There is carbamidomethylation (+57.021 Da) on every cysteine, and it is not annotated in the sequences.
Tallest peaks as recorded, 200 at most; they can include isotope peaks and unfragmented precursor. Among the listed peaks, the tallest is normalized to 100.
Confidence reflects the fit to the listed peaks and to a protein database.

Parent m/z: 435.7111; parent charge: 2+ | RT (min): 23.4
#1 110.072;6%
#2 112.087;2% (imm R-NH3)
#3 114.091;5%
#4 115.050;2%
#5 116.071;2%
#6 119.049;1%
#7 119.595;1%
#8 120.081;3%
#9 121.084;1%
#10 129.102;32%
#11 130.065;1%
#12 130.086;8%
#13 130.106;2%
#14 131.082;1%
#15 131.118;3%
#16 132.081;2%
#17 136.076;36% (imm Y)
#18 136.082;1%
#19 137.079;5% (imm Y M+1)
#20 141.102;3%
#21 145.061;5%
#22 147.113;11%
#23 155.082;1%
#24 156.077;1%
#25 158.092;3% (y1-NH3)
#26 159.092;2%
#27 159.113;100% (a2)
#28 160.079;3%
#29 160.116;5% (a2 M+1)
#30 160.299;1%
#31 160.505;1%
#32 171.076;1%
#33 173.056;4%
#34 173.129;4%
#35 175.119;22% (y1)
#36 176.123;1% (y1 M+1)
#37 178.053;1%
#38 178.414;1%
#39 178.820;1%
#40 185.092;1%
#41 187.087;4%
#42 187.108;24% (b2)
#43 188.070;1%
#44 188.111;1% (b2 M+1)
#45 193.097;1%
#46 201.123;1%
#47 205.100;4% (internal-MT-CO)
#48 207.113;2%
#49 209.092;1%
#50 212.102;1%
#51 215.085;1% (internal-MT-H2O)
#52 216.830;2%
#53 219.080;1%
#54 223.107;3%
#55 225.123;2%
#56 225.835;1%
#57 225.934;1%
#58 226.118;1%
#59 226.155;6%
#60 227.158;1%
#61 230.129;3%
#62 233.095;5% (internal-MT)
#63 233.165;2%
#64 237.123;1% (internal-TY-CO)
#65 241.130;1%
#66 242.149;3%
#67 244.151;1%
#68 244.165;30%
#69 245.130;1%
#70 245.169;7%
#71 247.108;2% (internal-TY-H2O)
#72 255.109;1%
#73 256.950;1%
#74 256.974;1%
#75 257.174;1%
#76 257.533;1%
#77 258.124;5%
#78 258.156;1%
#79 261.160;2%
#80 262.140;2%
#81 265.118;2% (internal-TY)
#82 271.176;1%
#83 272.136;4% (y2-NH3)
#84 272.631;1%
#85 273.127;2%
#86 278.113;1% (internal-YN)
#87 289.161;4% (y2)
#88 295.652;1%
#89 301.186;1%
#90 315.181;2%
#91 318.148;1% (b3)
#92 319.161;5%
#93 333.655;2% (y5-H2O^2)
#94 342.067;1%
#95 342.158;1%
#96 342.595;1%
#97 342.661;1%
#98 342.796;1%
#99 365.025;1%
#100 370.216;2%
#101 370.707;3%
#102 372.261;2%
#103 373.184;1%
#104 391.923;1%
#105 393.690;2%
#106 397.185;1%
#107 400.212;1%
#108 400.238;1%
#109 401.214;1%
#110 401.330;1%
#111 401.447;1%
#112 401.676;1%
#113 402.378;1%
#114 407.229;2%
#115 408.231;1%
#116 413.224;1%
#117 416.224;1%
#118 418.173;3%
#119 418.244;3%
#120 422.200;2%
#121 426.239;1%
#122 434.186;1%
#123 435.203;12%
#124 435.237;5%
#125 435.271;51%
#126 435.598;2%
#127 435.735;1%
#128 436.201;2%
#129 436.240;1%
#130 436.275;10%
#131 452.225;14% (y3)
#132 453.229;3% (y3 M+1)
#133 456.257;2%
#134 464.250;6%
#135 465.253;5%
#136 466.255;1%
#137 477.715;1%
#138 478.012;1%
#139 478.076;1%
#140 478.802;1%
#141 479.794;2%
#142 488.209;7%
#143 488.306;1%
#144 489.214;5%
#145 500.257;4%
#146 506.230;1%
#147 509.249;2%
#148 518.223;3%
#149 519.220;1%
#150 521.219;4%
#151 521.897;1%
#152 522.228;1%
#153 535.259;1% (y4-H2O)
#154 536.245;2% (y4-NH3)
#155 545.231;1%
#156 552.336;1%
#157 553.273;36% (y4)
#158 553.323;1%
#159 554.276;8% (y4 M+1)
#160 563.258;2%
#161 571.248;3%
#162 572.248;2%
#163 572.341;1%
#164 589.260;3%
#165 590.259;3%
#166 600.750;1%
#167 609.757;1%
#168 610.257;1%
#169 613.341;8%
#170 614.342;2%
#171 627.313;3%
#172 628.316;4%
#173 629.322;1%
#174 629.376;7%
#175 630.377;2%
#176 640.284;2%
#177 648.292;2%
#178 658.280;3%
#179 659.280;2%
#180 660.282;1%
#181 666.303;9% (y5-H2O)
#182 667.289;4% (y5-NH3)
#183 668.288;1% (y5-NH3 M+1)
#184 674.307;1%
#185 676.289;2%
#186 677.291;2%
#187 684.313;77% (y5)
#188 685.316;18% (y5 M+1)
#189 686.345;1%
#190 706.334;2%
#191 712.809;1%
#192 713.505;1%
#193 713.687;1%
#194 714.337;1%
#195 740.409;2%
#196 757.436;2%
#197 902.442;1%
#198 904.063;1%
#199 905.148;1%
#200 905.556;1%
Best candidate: SVMTYNR
Match confidence: very high
Modifications: none | Theoretical neutral mass: 869.4065 Da | Precursor mass error: +1.3 ppm | Intensity explained: 46% | Species: Phaffia rhodozyma | Residues the ladder does not order: S1-V2

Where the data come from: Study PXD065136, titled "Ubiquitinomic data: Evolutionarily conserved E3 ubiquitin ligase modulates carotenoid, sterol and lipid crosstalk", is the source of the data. organism=Phaffia rhodozyma. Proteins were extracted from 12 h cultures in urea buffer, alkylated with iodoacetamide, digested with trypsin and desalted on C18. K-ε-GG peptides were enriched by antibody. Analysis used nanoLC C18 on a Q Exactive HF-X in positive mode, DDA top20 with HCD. Recorded for this sample: strain: CBS 6938; genotype: wild type; material: cells; time: 12 h culture; extract: K-ε-GG ubiquitin remnant peptide enrichment. Proteolysis was carried out with trypsin. For these measurements the instrument was Q Exactive HF-X and fragmentation was done by HCD.